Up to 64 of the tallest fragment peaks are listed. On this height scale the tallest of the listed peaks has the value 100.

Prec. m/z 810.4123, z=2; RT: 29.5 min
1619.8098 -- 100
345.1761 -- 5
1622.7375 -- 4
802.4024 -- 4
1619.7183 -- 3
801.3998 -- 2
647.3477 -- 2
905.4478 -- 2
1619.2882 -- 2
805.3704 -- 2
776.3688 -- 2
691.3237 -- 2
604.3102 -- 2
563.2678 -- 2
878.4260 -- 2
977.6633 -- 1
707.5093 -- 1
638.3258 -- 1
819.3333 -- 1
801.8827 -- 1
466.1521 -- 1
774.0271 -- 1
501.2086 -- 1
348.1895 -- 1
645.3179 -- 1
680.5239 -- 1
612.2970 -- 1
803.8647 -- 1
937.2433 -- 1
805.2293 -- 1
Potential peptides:
* KTDPSTLTEEEITR (confidence 60%)
Fragment matches: b3 345.1761, b6-H2O 612.2970, y11^2 638.3258, y5 647.3477, y6 776.3688, parent-H2O^2 801.3998, parent-NH3^2 801.8827, parent 1619.8098

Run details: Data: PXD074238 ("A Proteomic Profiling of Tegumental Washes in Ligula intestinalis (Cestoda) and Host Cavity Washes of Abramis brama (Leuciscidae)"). Recorded for this sample: extract: PBS wash with protease inhibitors. Peptides were produced with trypsin as the protease. The spectra were recorded on timsTOF Pro.